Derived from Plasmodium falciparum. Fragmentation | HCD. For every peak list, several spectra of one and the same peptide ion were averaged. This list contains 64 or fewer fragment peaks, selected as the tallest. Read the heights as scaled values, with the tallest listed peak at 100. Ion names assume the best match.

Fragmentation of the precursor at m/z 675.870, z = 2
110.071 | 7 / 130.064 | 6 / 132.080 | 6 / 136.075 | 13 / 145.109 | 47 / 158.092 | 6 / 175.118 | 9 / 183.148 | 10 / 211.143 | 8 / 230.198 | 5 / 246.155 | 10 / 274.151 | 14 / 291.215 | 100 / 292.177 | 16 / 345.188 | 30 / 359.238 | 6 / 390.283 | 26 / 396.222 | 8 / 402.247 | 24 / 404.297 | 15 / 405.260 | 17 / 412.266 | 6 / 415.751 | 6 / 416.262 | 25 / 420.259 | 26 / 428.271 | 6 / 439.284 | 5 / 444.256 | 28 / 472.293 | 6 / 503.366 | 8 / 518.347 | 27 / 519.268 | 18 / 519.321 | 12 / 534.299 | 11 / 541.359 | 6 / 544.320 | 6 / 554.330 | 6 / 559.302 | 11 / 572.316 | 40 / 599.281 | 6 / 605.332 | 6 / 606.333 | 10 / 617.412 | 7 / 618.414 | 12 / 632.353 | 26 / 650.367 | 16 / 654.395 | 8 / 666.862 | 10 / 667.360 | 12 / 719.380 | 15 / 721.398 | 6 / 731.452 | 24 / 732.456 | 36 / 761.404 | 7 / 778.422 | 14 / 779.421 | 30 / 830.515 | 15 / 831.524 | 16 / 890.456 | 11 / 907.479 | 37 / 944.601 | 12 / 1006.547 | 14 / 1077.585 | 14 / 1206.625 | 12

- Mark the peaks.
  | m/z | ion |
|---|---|
| 175.12 | y1 +R |
| 359.24 | y3 +AI |
| 519.27 | y4 +C[Carbamidomethyl] |
| 632.35 | y5 +L |
| 779.42 | y6 +F |
| 907.48 | y7 +Q |
| 1006.55 | y8 +V |
| 1077.59 | y9 +A |
| 274.15 | b1 +[iTRAQ4plex]-E |
| 345.19 | b2 +A |
| 444.26 | b3 +V |
| 572.32 | b4 +Q |
| 719.38 | b5 +F |
| 158.09 | y1-NH3 |
| 890.46 | y7-NH3 |
| 246.16 | a1 |
| 416.26 | a3 |
| 544.32 | a4 |
| 666.86 | p-H2O 2+ |
| 667.36 | p-NH3 2+ |
| 145.11 | whole tag |

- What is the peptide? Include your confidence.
  [iTRAQ4plex]-EAVQFLC[Carbamidomethyl]AIR
Probability correct: 0.99

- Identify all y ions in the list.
  y1, y3, y4, y5, y6, y7, y8 and y9.

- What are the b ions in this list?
  b1, b2, b3, b4 and b5.

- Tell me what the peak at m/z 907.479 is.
  The signal at m/z 907.479 is annotated y7: the last 7 residues (QFLCAIR), charge 1+.